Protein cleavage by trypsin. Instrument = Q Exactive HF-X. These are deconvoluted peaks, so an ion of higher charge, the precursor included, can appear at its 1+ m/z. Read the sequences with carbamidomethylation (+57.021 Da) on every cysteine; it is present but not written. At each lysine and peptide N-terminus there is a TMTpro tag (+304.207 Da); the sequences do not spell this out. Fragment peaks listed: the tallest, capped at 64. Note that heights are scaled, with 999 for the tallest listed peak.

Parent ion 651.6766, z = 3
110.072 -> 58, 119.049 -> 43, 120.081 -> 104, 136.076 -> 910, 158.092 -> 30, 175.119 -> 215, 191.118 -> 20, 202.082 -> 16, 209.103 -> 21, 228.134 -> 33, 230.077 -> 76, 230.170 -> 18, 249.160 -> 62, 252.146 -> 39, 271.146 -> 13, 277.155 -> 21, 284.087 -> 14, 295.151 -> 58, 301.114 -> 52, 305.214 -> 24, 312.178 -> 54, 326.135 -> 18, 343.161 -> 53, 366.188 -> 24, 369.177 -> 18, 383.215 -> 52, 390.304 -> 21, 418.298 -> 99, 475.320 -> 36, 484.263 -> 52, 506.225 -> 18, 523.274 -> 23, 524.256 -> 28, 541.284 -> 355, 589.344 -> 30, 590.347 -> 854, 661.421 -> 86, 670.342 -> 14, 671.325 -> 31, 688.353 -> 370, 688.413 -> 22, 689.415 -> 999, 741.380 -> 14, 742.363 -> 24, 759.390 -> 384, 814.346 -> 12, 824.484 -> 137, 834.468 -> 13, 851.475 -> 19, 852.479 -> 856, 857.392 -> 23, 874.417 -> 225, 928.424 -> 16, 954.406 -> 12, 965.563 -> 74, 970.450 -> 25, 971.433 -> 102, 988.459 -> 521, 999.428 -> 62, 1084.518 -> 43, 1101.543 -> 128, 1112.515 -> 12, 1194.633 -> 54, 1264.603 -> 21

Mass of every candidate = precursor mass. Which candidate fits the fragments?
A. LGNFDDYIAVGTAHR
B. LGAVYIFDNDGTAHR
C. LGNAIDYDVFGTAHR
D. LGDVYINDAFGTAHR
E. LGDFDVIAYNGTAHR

Candidate D, LGDVYINDAFGTAHR.

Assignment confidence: 0.99
Peaks accounted for:
* 110.072 = imm(H)
* 120.081 = imm(F)
* 136.076 = imm(Y)
* 158.092 = y1-NH3
* 175.119 = y1
* 202.082 = int. ND-CO
* 209.103 = int. AH
* 228.134 = int. IN
* 230.077 = int. ND
* 249.160 = int. YI-CO
* 271.146 = y5²⁺
* 277.155 = int. YI
* 295.151 = y2-NH3
* 301.114 = int. NDA
* 305.214 = tag ion
* 312.178 = y2
* 343.161 = int. IND
* 366.188 = y3-NH3
* 383.215 = y3
* 390.304 = a1
* 418.298 = b1
* 475.320 = b2
* 484.263 = y4
* 506.225 = int. YIND
* 523.274 = y5-H2O
* 524.256 = y5-NH3
* 541.284 = y5
* 590.347 = b3
* 661.421 = a4
* 670.342 = y6-H2O
* 671.325 = y6-NH3
* 688.353 = y6
* 689.415 = b4
* 741.380 = y7-H2O
* 742.363 = y7-NH3
* 759.390 = y7
* 824.484 = a5
* 834.468 = b5-H2O
* 852.479 = b5
* 857.392 = y8-NH3
* 874.417 = y8
* 965.563 = b6
* 970.450 = y9-H2O
* 971.433 = y9-NH3
* 988.459 = y9
* 1084.518 = y10-NH3
* 1101.543 = y10
* 1194.633 = b8
* 1264.603 = y11